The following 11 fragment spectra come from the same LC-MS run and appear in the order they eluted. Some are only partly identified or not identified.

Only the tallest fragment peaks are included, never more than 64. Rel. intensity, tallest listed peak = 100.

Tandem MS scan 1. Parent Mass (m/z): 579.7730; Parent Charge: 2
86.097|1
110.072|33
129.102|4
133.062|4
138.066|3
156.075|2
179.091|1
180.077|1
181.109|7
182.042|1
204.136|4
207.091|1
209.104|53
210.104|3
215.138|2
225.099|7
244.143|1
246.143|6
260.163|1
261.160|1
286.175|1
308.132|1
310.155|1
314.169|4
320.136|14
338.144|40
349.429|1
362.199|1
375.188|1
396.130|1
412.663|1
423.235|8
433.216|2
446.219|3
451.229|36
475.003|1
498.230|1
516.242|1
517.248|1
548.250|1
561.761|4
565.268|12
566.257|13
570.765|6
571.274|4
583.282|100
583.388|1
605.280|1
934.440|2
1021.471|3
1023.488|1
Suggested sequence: HSTVEENTGGK
Chance of being right: 0.80
Could also be: none close
Ions assigned:
86.097|1 ?
110.072|33 imm. H
129.102|4 y1-H2O
133.062|4 ?
138.066|3 ?
156.075|2 ?
179.091|1 ?
180.077|1 ?
181.109|7 ?
182.042|1 ?
204.136|4 y2
207.091|1 b2-H2O
209.104|53 ?
210.104|3 ?
215.138|2 ?
225.099|7 b2
244.143|1 ?
246.143|6 ?
260.163|1 ?
261.160|1 y3
286.175|1 ?
308.132|1 b3-H2O
310.155|1 ?
314.169|4 ?
320.136|14 ?
338.144|40 ?
349.429|1 ?
362.199|1 y4
375.188|1 ?
396.130|1 ?
412.663|1 ?
423.235|8 ?
433.216|2 ?
446.219|3 ?
451.229|36 ?
475.003|1 ?
498.230|1 ?
516.242|1 ?
517.248|1 ?
548.250|1 ?
561.761|4 ?
565.268|12 ?
566.257|13 ?
570.765|6 prec-H2O 2+
571.274|4 ?
583.282|100 ?
583.388|1 ?
605.280|1 y6
934.440|2 y9
1021.471|3 y10
1023.488|1 ?

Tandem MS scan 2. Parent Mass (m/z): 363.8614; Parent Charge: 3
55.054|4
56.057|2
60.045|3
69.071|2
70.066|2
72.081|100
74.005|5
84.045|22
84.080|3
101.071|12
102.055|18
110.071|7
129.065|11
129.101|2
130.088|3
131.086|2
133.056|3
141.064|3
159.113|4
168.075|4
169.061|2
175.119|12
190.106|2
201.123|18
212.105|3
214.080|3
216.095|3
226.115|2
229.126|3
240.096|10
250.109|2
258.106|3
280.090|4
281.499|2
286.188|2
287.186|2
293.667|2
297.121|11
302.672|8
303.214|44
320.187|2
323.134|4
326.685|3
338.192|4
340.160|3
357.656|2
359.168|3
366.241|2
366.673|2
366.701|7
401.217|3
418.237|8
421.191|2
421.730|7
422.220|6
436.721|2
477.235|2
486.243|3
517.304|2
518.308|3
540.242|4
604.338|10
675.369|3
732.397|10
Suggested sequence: VEQGASVDKR picked at isotope +1
Chance of being right: 0.99
Could also be: none close
Calculated monoisotopic mass: 1087.5622 Da
Order not shown by the fragments: V1-Q3
Ions assigned:
55.054|4 ?
56.057|2 ?
60.045|3 imm. S
69.071|2 ?
70.066|2 ?
72.081|100 imm. V
74.005|5 ?
84.045|22 imm. E-H2O
84.080|3 imm. K-NH3
101.071|12 imm. Q
102.055|18 imm. E
110.071|7 ?
129.065|11 internal GA
129.101|2 ?
130.088|3 ?
131.086|2 ?
133.056|3 ?
141.064|3 ?
159.113|4 ?
168.075|4 ?
169.061|2 ?
175.119|12 y1
190.106|2 ?
201.123|18 a2
212.105|3 ?
214.080|3 ?
216.095|3 internal GAS
226.115|2 ?
229.126|3 ?
240.096|10 internal EQ-H2O
250.109|2 ?
258.106|3 internal EQ
280.090|4 ?
281.499|2 ?
286.188|2 y2-NH3
287.186|2 ?
293.667|2 y5-H2O 2+
297.121|11 ?
302.672|8 y5 2+
303.214|44 y2
320.187|2 ?
323.134|4 ?
326.685|3 ?
338.192|4 y6 2+
340.160|3 ?
357.656|2 ?
359.168|3 ?
366.241|2 ?
366.673|2 ?
366.701|7 y7 2+
401.217|3 y3-NH3
418.237|8 y3
421.191|2 ?
421.730|7 y8-H2O 2+
422.220|6 y8-NH3 2+
436.721|2 ?
477.235|2 ?
486.243|3 y9-H2O 2+
517.304|2 y4
518.308|3 y4 13C
540.242|4 ?
604.338|10 y5
675.369|3 y6
732.397|10 y7

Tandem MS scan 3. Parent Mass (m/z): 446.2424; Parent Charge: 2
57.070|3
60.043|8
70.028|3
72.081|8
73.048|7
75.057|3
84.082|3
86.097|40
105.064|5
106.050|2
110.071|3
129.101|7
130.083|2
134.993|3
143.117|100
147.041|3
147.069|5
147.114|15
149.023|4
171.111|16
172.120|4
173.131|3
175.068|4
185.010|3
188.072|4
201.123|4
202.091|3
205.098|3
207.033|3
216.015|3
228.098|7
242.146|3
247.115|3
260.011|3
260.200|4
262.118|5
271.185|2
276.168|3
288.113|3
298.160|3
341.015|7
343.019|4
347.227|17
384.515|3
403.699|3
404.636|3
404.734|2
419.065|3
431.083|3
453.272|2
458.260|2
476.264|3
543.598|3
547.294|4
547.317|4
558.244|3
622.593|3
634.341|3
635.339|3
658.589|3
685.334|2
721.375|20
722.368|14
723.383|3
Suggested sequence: GISSAESLK
Chance of being right: 0.99
Could also be: none close
Calculated monoisotopic mass: 890.4709 Da
Order not shown by the fragments: G1-I2
Ions assigned:
57.070|3 ?
60.043|8 ?
70.028|3 ?
72.081|8 ?
73.048|7 ?
75.057|3 ?
84.082|3 imm. K-NH3
86.097|40 imm. L/I
105.064|5 ?
106.050|2 ?
110.071|3 ?
129.101|7 y1-H2O
130.083|2 ?
134.993|3 ?
143.117|100 a2
147.041|3 ?
147.069|5 ?
147.114|15 y1
149.023|4 ?
171.111|16 b2
172.120|4 ?
173.131|3 ?
175.068|4 ?
185.010|3 ?
188.072|4 ?
201.123|4 internal IS
202.091|3 ?
205.098|3 ?
207.033|3 ?
216.015|3 ?
228.098|7 ?
242.146|3 ?
247.115|3 ?
260.011|3 ?
260.200|4 y2
262.118|5 ?
271.185|2 ?
276.168|3 ?
288.113|3 ?
298.160|3 ?
341.015|7 ?
343.019|4 ?
347.227|17 y3
384.515|3 ?
403.699|3 ?
404.636|3 ?
404.734|2 ?
419.065|3 ?
431.083|3 ?
453.272|2 ?
458.260|2 y4-H2O
476.264|3 y4
543.598|3 ?
547.294|4 ?
547.317|4 y5
558.244|3 ?
622.593|3 ?
634.341|3 y6
635.339|3 ?
658.589|3 ?
685.334|2 ?
721.375|20 y7
722.368|14 ?
723.383|3 ?

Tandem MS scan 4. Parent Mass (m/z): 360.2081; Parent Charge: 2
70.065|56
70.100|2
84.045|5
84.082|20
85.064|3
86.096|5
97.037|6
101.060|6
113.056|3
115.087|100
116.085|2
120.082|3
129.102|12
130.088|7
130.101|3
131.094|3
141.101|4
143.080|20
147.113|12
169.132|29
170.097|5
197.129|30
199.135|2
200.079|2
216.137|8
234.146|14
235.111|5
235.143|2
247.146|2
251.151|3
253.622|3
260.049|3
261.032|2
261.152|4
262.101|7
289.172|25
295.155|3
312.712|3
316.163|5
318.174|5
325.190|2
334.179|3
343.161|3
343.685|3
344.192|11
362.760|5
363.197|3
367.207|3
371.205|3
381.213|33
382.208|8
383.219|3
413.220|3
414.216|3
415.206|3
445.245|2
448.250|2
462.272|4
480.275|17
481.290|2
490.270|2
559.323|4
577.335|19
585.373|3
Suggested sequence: AAPVFSK
Chance of being right: 0.98
Could also be: none close
Calculated monoisotopic mass: 718.4014 Da
Order not shown by the fragments: none
Ions assigned:
70.065|56 imm. P
70.100|2 ?
84.045|5 ?
84.082|20 imm. K-NH3
85.064|3 ?
86.096|5 ?
97.037|6 ?
101.060|6 ?
113.056|3 ?
115.087|100 a2
116.085|2 ?
120.082|3 imm. F
129.102|12 y1-H2O
130.088|7 y1-NH3
130.101|3 ?
131.094|3 ?
141.101|4 ?
143.080|20 b2
147.113|12 y1
169.132|29 internal PV-CO
170.097|5 ?
197.129|30 internal PV
199.135|2 ?
200.079|2 ?
216.137|8 y2-H2O
234.146|14 y2
235.111|5 ?
235.143|2 ?
247.146|2 internal VF
251.151|3 ?
253.622|3 ?
260.049|3 ?
261.032|2 ?
261.152|4 ?
262.101|7 ?
289.172|25 y5 2+
295.155|3 ?
312.712|3 ?
316.163|5 ?
318.174|5 ?
325.190|2 ?
334.179|3 ?
343.161|3 ?
343.685|3 ?
344.192|11 ?
362.760|5 ?
363.197|3 y3-H2O
367.207|3 ?
371.205|3 ?
381.213|33 y3
382.208|8 ?
383.219|3 ?
413.220|3 ?
414.216|3 ?
415.206|3 ?
445.245|2 ?
448.250|2 ?
462.272|4 y4-H2O
480.275|17 y4
481.290|2 ?
490.270|2 ?
559.323|4 y5-H2O
577.335|19 y5
585.373|3 ?

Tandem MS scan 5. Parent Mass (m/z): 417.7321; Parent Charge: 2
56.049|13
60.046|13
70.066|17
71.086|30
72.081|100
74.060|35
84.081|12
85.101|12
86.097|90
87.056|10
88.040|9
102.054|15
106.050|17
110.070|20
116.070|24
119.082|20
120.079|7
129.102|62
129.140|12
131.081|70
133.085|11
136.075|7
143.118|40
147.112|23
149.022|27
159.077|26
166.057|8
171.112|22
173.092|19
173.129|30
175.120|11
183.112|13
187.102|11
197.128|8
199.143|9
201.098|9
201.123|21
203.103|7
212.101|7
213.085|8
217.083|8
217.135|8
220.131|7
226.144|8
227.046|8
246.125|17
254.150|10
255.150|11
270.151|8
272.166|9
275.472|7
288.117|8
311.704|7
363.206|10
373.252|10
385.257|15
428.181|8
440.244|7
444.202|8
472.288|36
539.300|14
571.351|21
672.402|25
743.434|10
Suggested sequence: not identified

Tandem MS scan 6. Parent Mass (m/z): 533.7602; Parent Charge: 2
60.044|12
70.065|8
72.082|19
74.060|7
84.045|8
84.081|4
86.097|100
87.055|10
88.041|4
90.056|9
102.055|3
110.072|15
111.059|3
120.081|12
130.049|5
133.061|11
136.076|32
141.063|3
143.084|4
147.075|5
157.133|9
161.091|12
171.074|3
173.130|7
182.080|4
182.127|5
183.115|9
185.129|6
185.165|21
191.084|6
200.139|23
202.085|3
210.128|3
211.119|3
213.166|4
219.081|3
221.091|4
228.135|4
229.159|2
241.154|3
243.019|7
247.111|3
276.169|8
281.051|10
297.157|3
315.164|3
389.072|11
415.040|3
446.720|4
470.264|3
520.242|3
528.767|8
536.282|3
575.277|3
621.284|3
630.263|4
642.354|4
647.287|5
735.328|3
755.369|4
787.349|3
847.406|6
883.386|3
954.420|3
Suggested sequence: IAFNTEDTR
Chance of being right: 0.60
Could also be: none close
Ions assigned:
60.044|12 ?
70.065|8 ?
72.082|19 ?
74.060|7 imm. T
84.045|8 imm. E-H2O
84.081|4 ?
86.097|100 imm. L/I
87.055|10 imm. N
88.041|4 imm. D
90.056|9 ?
102.055|3 imm. E
110.072|15 ?
111.059|3 ?
120.081|12 imm. F
130.049|5 ?
133.061|11 ?
136.076|32 ?
141.063|3 ?
143.084|4 ?
147.075|5 ?
157.133|9 a2
161.091|12 ?
171.074|3 ?
173.130|7 ?
182.080|4 ?
182.127|5 ?
183.115|9 ?
185.129|6 b2
185.165|21 ?
191.084|6 ?
200.139|23 ?
202.085|3 ?
210.128|3 ?
211.119|3 ?
213.166|4 ?
219.081|3 ?
221.091|4 ?
228.135|4 ?
229.159|2 ?
241.154|3 ?
243.019|7 ?
247.111|3 ?
276.169|8 y2
281.051|10 ?
297.157|3 ?
315.164|3 ?
389.072|11 ?
415.040|3 ?
446.720|4 ?
470.264|3 ?
520.242|3 y4
528.767|8 ?
536.282|3 ?
575.277|3 ?
621.284|3 y5
630.263|4 ?
642.354|4 ?
647.287|5 ?
735.328|3 y6
755.369|4 ?
787.349|3 ?
847.406|6 ?
883.386|3 ?
954.420|3 ?

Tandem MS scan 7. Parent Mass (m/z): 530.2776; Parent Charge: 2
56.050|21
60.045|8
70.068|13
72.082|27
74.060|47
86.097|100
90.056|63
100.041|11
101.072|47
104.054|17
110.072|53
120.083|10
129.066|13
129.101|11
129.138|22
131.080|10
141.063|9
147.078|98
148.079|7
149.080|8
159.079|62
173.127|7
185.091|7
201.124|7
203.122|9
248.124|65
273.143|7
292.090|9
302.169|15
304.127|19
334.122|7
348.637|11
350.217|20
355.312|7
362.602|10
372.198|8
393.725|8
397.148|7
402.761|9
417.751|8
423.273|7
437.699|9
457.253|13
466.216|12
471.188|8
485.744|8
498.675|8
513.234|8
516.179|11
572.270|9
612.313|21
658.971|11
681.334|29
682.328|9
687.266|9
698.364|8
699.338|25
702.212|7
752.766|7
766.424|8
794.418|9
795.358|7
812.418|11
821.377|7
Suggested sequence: VLHFDSITGA
Chance of being right: 0.99
Could also be: none close
Calculated monoisotopic mass: 1058.5397 Da
Order not shown by the fragments: V1-H3, F4-D5
Ions assigned:
56.050|21 ?
60.045|8 imm. S
70.068|13 ?
72.082|27 imm. V
74.060|47 imm. T
86.097|100 imm. L/I
90.056|63 y1
100.041|11 ?
101.072|47 ?
104.054|17 ?
110.072|53 imm. H
120.083|10 imm. F
129.066|13 y2-H2O
129.101|11 ?
129.138|22 ?
131.080|10 ?
141.063|9 ?
147.078|98 y2
148.079|7 ?
149.080|8 ?
159.079|62 ?
173.127|7 internal SI-CO
185.091|7 ?
201.124|7 internal SI
203.122|9 ?
248.124|65 y3
273.143|7 ?
292.090|9 ?
302.169|15 internal SIT
304.127|19 ?
334.122|7 ?
348.637|11 ?
350.217|20 b3
355.312|7 ?
362.602|10 ?
372.198|8 ?
393.725|8 ?
397.148|7 ?
402.761|9 ?
417.751|8 ?
423.273|7 ?
437.699|9 ?
457.253|13 ?
466.216|12 ?
471.188|8 ?
485.744|8 b9 2+
498.675|8 ?
513.234|8 ?
516.179|11 ?
572.270|9 ?
612.313|21 b5
658.971|11 ?
681.334|29 b6-H2O
682.328|9 ?
687.266|9 ?
698.364|8 ?
699.338|25 b6
702.212|7 ?
752.766|7 ?
766.424|8 ?
794.418|9 b7-H2O
795.358|7 ?
812.418|11 b7
821.377|7 ?

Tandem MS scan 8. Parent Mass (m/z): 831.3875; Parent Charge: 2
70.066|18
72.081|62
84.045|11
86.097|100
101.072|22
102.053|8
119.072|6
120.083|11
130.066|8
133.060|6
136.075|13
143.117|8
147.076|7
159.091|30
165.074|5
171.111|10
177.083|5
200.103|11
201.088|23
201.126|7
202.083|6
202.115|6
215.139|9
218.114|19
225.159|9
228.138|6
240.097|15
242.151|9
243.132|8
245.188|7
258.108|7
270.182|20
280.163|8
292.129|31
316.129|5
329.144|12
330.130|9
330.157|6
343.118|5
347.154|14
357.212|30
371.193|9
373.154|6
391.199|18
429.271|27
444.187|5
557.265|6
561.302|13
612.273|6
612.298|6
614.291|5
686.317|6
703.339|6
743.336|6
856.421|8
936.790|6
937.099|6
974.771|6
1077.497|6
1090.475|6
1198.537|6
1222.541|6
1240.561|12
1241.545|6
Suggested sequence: GAIEWEGIESGSVEQA
Chance of being right: 0.99
Could also be: none close
Calculated monoisotopic mass: 1660.7580 Da
Order not shown by the fragments: G1-I3, E9-V13, Q15-A16
Ions assigned:
70.066|18 ?
72.081|62 imm. V
84.045|11 imm. E-H2O
86.097|100 imm. L/I
101.072|22 a2
102.053|8 ?
119.072|6 ?
120.083|11 ?
130.066|8 ?
133.060|6 ?
136.075|13 ?
143.117|8 internal GI-CO
147.076|7 ?
159.091|30 imm. W
165.074|5 ?
171.111|10 internal GI
177.083|5 ?
200.103|11 y2-H2O
201.088|23 y2-NH3
201.126|7 ?
202.083|6 ?
202.115|6 ?
215.139|9 internal IE-CO
218.114|19 y2
225.159|9 ?
228.138|6 ?
240.097|15 internal EQ-H2O
242.151|9 b3
243.132|8 internal IE
245.188|7 ?
258.108|7 internal EQ
270.182|20 ?
280.163|8 ?
292.129|31 ?
316.129|5 internal EW
329.144|12 y3-H2O
330.130|9 y3-NH3
330.157|6 ?
343.118|5 ?
347.154|14 y3
357.212|30 ?
371.193|9 b4
373.154|6 internal WEG
391.199|18 ?
429.271|27 ?
444.187|5 ?
557.265|6 b5
561.302|13 ?
612.273|6 ?
612.298|6 ?
614.291|5 ?
686.317|6 b6
703.339|6 ?
743.336|6 b7
856.421|8 b8
936.790|6 ?
937.099|6 ?
974.771|6 ?
1077.497|6 ?
1090.475|6 ?
1198.537|6 b12-H2O
1222.541|6 ?
1240.561|12 ?
1241.545|6 ?

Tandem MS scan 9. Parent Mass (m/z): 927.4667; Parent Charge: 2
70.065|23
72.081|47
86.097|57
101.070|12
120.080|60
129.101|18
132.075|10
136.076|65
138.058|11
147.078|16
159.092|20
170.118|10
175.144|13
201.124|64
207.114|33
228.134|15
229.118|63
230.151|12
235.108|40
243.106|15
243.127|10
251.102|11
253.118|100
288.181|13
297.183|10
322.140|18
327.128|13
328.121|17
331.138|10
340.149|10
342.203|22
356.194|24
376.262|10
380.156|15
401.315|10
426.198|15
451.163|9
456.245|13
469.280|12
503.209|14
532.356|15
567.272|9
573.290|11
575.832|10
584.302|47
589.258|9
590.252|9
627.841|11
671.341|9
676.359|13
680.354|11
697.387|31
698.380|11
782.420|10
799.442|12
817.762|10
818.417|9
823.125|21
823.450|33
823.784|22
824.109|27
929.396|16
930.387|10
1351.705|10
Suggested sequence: DILNQITKPNDVYSFS
Chance of being right: 0.99
Could also be: none close
Calculated monoisotopic mass: 1852.9207 Da
Order not shown by the fragments: D1-I2, T7-V12, F15-S16
Ions assigned:
70.065|23 imm. P
72.081|47 imm. V
86.097|57 imm. L/I
101.070|12 imm. Q
120.080|60 imm. F
129.101|18 ?
132.075|10 ?
136.076|65 imm. Y
138.058|11 ?
147.078|16 ?
159.092|20 ?
170.118|10 ?
175.144|13 ?
201.124|64 a2
207.114|33 ?
228.134|15 internal LN
229.118|63 b2
230.151|12 internal TK
235.108|40 y2-H2O
243.106|15 internal NQ
243.127|10 ?
251.102|11 internal YS
253.118|100 y2
288.181|13 ?
297.183|10 ?
322.140|18 y3-H2O
327.128|13 internal PND
328.121|17 ?
331.138|10 ?
340.149|10 y3
342.203|22 b3
356.194|24 internal LNQ
376.262|10 ?
380.156|15 ?
401.315|10 ?
426.198|15 internal PNDV
451.163|9 ?
456.245|13 b4
469.280|12 ?
503.209|14 y4
532.356|15 ?
567.272|9 b5-NH3
573.290|11 ?
575.832|10 ?
584.302|47 b5
589.258|9 internal PNDVY
590.252|9 ?
627.841|11 ?
671.341|9 ?
676.359|13 b12 2+
680.354|11 b6-NH3
697.387|31 b6
698.380|11 ?
782.420|10 ?
799.442|12 ?
817.762|10 ?
818.417|9 ?
823.125|21 ?
823.450|33 ?
823.784|22 ?
824.109|27 ?
929.396|16 ?
930.387|10 ?
1351.705|10 b12

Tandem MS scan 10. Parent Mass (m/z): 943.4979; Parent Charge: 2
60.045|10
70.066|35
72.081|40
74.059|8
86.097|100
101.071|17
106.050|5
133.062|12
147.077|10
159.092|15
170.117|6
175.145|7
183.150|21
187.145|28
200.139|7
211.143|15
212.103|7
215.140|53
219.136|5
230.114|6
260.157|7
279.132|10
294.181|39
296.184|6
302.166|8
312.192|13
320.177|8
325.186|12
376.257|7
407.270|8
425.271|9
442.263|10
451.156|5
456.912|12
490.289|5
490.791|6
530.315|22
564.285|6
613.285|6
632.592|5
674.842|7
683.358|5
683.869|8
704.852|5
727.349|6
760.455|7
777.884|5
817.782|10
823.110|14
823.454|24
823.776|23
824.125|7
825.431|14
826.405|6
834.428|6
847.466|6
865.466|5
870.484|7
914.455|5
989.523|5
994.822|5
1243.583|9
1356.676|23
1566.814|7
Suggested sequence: ITQVGSLYHEDLPITLS
Chance of being right: 0.75
Could also be: none close
Ions assigned:
60.045|10 imm. S
70.066|35 imm. P
72.081|40 imm. V
74.059|8 imm. T
86.097|100 imm. L/I
101.071|17 imm. Q
106.050|5 y1
133.062|12 ?
147.077|10 ?
159.092|15 ?
170.117|6 ?
175.145|7 ?
183.150|21 internal LP-CO
187.145|28 a2
200.139|7 ?
211.143|15 internal LP
212.103|7 internal TQ-H2O
215.140|53 b2
219.136|5 y2
230.114|6 internal TQ
260.157|7 ?
279.132|10 ?
294.181|39 internal PIT-H2O
296.184|6 ?
302.166|8 y3-H2O
312.192|13 internal PIT
320.177|8 y3
325.186|12 b3-H2O
376.257|7 ?
407.270|8 ?
425.271|9 internal LPIT
442.263|10 b4
451.156|5 ?
456.912|12 ?
490.289|5 ?
490.791|6 ?
530.315|22 y5
564.285|6 ?
613.285|6 b11-H2O 2+
632.592|5 ?
674.842|7 ?
683.358|5 ?
683.869|8 ?
704.852|5 ?
727.349|6 ?
760.455|7 ?
777.884|5 ?
817.782|10 ?
823.110|14 ?
823.454|24 ?
823.776|23 ?
824.125|7 ?
825.431|14 b15-H2O 2+
826.405|6 ?
834.428|6 b15 2+
847.466|6 ?
865.466|5 ?
870.484|7 ?
914.455|5 ?
989.523|5 ?
994.822|5 ?
1243.583|9 b11
1356.676|23 b12
1566.814|7 b14

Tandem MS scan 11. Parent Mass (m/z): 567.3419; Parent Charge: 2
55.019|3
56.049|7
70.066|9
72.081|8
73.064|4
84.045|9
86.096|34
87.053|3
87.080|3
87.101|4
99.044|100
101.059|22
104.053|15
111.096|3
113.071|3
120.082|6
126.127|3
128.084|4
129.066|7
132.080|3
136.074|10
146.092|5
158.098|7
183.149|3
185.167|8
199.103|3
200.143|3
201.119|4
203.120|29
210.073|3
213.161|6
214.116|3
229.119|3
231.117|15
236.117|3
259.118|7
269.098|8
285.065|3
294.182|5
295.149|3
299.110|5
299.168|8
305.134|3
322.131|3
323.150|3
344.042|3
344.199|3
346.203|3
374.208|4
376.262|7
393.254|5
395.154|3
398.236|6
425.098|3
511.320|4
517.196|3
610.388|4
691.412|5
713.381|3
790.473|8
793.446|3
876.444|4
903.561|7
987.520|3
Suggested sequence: MVLVNAIVFK
Chance of being right: 0.60
Could also be: none close
Ions assigned:
55.019|3 ?
56.049|7 ?
70.066|9 ?
72.081|8 imm. V
73.064|4 ?
84.045|9 ?
86.096|34 imm. L/I
87.053|3 ?
87.080|3 ?
87.101|4 imm. L/I 13C
99.044|100 ?
101.059|22 ?
104.053|15 imm. M
111.096|3 ?
113.071|3 ?
120.082|6 imm. F
126.127|3 ?
128.084|4 ?
129.066|7 ?
132.080|3 ?
136.074|10 ?
146.092|5 ?
158.098|7 ?
183.149|3 ?
185.167|8 ?
199.103|3 ?
200.143|3 ?
201.119|4 ?
203.120|29 a2
210.073|3 ?
213.161|6 ?
214.116|3 ?
229.119|3 ?
231.117|15 b2
236.117|3 ?
259.118|7 ?
269.098|8 ?
285.065|3 ?
294.182|5 y2
295.149|3 ?
299.110|5 ?
299.168|8 internal NAI
305.134|3 ?
322.131|3 ?
323.150|3 ?
344.042|3 ?
344.199|3 b3
346.203|3 ?
374.208|4 ?
376.262|7 ?
393.254|5 y3
395.154|3 ?
398.236|6 internal LVNA
425.098|3 ?
511.320|4 ?
517.196|3 ?
610.388|4 ?
691.412|5 y6
713.381|3 ?
790.473|8 y7
793.446|3 ?
876.444|4 ?
903.561|7 y8
987.520|3 ?

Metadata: Digest: trypsin. Spectra were acquired on 6550 iFunnel Q-TOF LC/MS.